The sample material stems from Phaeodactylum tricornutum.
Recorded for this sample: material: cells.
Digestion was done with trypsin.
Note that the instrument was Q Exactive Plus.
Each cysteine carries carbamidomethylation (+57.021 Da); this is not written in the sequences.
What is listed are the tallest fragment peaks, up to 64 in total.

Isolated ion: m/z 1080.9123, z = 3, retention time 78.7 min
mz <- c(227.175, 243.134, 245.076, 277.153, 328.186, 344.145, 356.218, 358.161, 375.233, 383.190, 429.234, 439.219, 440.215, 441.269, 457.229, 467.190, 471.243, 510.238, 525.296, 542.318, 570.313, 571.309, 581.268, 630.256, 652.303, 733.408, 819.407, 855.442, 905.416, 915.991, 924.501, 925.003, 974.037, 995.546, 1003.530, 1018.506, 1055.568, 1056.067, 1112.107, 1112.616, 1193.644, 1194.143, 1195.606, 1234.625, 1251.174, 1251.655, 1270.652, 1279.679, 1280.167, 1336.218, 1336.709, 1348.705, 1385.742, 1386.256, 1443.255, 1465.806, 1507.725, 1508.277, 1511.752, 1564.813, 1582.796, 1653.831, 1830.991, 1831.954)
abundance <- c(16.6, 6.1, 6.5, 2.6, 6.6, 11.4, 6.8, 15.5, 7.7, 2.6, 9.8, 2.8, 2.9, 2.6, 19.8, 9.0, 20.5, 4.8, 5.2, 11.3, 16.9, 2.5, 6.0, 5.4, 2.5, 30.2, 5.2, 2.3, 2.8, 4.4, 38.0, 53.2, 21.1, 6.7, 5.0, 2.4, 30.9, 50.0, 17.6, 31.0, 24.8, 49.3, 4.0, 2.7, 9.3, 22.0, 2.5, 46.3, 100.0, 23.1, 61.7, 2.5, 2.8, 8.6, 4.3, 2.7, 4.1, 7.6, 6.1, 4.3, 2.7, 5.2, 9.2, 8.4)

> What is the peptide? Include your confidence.
1. ILEDVLGDYLYVPAVDVSQRPLPSPESLR - confident

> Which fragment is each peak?
m/z 227.175: b2
m/z 328.186: int. DVL
m/z 344.145: int. EDV
m/z 356.218: b3
m/z 358.161: int. LED
m/z 375.233: y3
m/z 383.190: int. PAVD
m/z 440.215: int. YLY
m/z 457.229: int. LEDV
m/z 471.243: b4
m/z 542.318: a5
m/z 570.313: b5
m/z 733.408: y13++
m/z 855.442: b8
m/z 915.991: y17-NH3++
m/z 924.501: y17++
m/z 925.003: y17++ iso1
m/z 974.037: y18++
m/z 995.546: y9
m/z 1018.506: b9
m/z 1055.568: y19++
m/z 1056.067: y19++ iso1
m/z 1112.107: y20++
m/z 1112.616: y20++ iso1
m/z 1193.644: y21++
m/z 1194.143: y21++ iso1
m/z 1270.652: y23-H2O++
m/z 1279.679: y23++
m/z 1336.218: y24++
m/z 1336.709: y24++ iso1
m/z 1385.742: y25++
m/z 1443.255: y26++
m/z 1465.806: y13
m/z 1830.991: y17-NH3